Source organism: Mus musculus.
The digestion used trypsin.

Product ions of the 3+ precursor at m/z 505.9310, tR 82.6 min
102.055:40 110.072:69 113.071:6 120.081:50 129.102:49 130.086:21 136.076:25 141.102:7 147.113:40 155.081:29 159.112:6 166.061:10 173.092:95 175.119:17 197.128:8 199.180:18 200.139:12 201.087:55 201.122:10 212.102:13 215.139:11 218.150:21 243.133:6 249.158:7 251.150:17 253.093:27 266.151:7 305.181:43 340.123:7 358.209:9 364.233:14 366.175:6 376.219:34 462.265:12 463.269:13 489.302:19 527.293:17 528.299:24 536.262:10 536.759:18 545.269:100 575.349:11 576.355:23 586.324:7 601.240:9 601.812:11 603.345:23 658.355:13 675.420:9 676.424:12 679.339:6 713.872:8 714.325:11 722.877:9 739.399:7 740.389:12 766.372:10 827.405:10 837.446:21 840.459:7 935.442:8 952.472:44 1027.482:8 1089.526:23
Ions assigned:
y10^2: 545.269
a2: 173.092
immonium H: 110.072
b2: 201.087
immonium F: 120.081
y1-18: 129.102
y9: 952.472
y3: 305.181
y1: 147.113
y4: 376.219
internal HD: 253.093
y10: 1089.526
y6: 603.345
y1-17: 130.086
y2: 218.150
y8: 837.446
y5: 489.302
y10-17^2: 536.759
internal IH: 251.150
internal IIH: 364.233
y12^2: 658.355
y2-18: 200.139
internal Q(+0.98)I-28: 215.139
y11^2: 601.812
y10-18^2: 536.262
b7: 766.372
y2-17: 201.122
y4-18: 358.209
y13^2: 722.877
y13-18^2: 713.872
b9: 1027.482
y9-17: 935.442
y6-17: 586.324
internal HDS: 340.123
internal IHD: 366.175
internal Q(+0.98)I: 243.133
b6: 679.339
ID: AQ(+0.98)IIHDSFNLASAK, probability 99%
Modifications: deamidation on Q2; Precursor mass error: -1.1 ppm; Matched intensity: 72%; Backbone bonds with an ion: 13 of 13; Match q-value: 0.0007; Protein: Aminopeptidase N (Anpep, P97449); Measured neutral mass: 1514.771 Da; Stretches of unproven order: none